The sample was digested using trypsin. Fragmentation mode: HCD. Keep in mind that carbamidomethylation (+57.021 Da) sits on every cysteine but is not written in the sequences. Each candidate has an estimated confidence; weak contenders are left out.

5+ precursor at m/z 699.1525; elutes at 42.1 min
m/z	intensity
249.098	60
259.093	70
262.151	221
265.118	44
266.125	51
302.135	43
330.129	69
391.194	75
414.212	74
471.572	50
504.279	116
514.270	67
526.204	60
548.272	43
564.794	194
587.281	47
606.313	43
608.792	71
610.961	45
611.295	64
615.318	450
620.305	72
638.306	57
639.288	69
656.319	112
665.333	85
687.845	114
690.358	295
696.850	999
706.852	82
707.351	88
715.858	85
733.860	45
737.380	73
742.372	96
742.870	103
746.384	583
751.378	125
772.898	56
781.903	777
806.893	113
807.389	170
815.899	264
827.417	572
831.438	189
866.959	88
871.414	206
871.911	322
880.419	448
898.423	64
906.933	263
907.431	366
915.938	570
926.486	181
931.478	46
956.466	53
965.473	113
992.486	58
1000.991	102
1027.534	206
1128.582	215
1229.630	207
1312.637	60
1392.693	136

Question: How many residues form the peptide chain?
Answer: Residue count: 30.

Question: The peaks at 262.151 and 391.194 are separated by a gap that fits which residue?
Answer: Gap: 129.043 | Match: glutamate (E) | Residue mass: 129.043

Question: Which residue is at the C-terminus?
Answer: Arginine, i.e. R.

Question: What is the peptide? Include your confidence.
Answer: QHNYLKDGPYITAEEAVAVYTTTVHWLESR (confident, 99%)

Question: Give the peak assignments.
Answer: 696.850 y11^2, 781.903 y13^2, 746.384 y12^2, 827.417 y6, 915.938 b16^2, 615.318 y10^2, 880.419 b15^2, 907.431 b16-NH3^2, 871.911 b15-NH3^2, 690.358 y5, 815.899 b14^2, 906.933 b16-H2O^2, 262.151 y2, 1128.582 y9, 1229.630 y10, 871.414 b15-H2O^2, 1027.534 y8, 564.794 y9^2, 831.438 y14^2, 926.486 y7, 807.389 b14-NH3^2, 1392.693 y11, 751.378 b13^2, 504.279 y4, 687.845 y11-H2O^2, 965.473 b17^2, 806.893 b14-H2O^2, 656.319 b5, 742.870 b13-NH3^2, 1000.991 b18^2, 742.372 b13-H2O^2, 707.351 b12-NH3^2, 866.959 y15^2, 715.858 b12^2, 665.333 b11^2, 706.852 b12-H2O^2, 391.194 y3, 414.212 y6^2, 737.380 y12-H2O^2, 608.792 b10^2, 259.093 int. EE, 639.288 b5-NH3, 330.129 int. AEE, 514.270 y8^2, 611.295 b16^3 iso1, 249.098 b2-NH3, 526.204 b4-NH3, 1312.637 b11-NH3, 992.486 b18-NH3^2, 638.306 b5-H2O, 772.898 y13-H2O^2, 956.466 b8, 266.125 b2, 587.281 b15^3, 931.478 y16^2, 610.961 b16^3, 265.118 int. YT, 606.313 y10-H2O^2, 302.135 int. TAE

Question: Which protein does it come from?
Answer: Pre-mRNA-processing-splicing factor 8 (PRPF8, Q6P2Q9), residues 791 to 820.

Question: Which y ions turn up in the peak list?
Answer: y2, y3, y4, y5, y6, y7, y8, y9, y10, y11, y12, y13, y14, y15 and y16.

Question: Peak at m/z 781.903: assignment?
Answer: m/z 781.903, ion y13^2, the last 13 residues (AVYTTTVHWLESR), charge 2+.